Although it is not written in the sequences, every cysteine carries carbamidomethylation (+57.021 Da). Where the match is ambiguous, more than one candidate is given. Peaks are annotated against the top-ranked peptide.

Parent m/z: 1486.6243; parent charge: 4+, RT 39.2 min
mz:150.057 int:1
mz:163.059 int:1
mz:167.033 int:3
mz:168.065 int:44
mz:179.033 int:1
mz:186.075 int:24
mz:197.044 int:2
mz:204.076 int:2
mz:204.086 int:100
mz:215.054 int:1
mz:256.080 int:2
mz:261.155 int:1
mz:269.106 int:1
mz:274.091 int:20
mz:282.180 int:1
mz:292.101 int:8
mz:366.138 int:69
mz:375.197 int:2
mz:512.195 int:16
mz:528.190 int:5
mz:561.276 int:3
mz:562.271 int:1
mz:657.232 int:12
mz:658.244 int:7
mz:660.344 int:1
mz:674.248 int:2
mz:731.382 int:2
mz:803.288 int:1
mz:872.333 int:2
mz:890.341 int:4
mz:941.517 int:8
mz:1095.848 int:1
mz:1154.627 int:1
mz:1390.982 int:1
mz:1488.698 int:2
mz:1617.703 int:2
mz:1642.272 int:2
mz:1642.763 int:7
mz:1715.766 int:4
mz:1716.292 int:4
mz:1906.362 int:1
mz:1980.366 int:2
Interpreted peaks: -
Potential peptides: no peptide assigned
Precursor neutral mass: 5942.468 Da

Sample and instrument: Proteins were proteolysed with trypsin. Which fragmentation method? HCD.